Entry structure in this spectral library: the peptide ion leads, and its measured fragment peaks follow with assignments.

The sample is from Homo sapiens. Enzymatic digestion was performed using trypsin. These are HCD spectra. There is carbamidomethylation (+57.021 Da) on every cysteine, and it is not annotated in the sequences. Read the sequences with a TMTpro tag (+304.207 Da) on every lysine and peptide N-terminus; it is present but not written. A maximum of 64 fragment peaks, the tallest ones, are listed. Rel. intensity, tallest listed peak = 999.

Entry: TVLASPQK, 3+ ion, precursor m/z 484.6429
110.0713 410
115.0519 36
115.0866 147
120.0807 31
136.0756 28
144.0783 29
157.0969 72 int. SP-CO
159.0763 38 int. AS
167.0813 98 int. SP-H2O
185.0920 37 int. SP
195.0764 36
198.1236 75 int. PQ-CO
210.1234 71
226.1184 129 int. PQ
230.1724 123
232.1787 38
233.1816 61
281.1891 75
281.6798 77 y(2)-NH3++
303.2006 38
305.2163 278 cleaved tag
323.2274 412
330.2071 139 y(3)-NH3++
338.7202 384 y(3)++
378.2700 83 a(1)
388.2532 33
388.2899 76
390.3060 80
406.2635 327 b(1)
414.2707 53
418.3010 200
451.3216 732 y(1)
461.3055 39
477.3371 97 a(2)
479.2989 38
487.3220 199 b(2)-H2O
505.3320 999 b(2)
508.3416 30
548.3305 55
561.3718 58 y(2)-H2O
562.3534 310 y(2)-NH3
564.3702 62
566.3470 39
574.3536 145
579.3799 437 y(2)
590.4208 99 a(3)
592.3648 283
605.3949 42
618.4155 810 b(3)
640.3592 29
650.3873 49
661.4583 35 a(4)
663.4381 32
673.4252 32
676.4322 300 y(3)
689.4525 419 b(4)
691.4332 98
748.4887 67 a(5)
758.4734 91 b(5)-H2O
763.4600 32 y(4)
776.4851 142 b(5)
797.4579 35
873.5358 39 b(6)
934.5106 31
Estimated probability: 99%

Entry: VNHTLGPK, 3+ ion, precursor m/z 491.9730
110.0674 24
110.0709 999 H immonium
155.0812 17 int. GP
175.1187 32
187.1438 89 int. TL-CO
193.1081 27
215.1389 17 int. TL
221.1028 24 int. HT-H2O
224.1141 19 int. NH-CO
230.1707 55
233.1803 22
239.1135 22 int. HT
252.1088 31 int. NH
274.6902 107 y(2)++
303.2008 17 y(3)++
305.2147 73 cleaved tag
305.6855 49
314.1989 172
319.6832 80 b(3)-NH3++
328.1964 355 b(3)++
347.2042 87
348.1925 24
355.7175 155
356.7067 141
361.2015 83
364.7227 100
369.7150 329 b(4)-H2O++
370.7096 17
376.2888 35 a(1)
378.7203 178 b(4)++
388.2884 32
403.7461 52
404.2831 131 b(1)
412.2596 112
420.2441 15
421.3095 27
426.2558 15 b(5)-H2O++
451.3205 228 y(1)
455.2642 16 b(6)-NH3++
463.7727 26 b(6)++
469.7908 15 y(6)-H2O++
485.9693 26 prec-H2O+++
490.3314 60 a(2)
517.3231 23
518.3259 865 b(2)
548.3729 323 y(2)
587.3905 18
605.3941 476 y(3)
627.3896 64 a(3)
638.3591 20 b(3)-NH3
648.3796 15
655.3849 97 b(3)
709.3798 15
712.3996 16
718.4778 201 y(4)
738.4236 16 b(4)-H2O
756.4316 27 b(4)
819.5248 39 y(5)
821.4300 28
822.4315 54
825.4327 20
826.4398 27
827.4452 29
828.4474 30
Estimated probability: 99%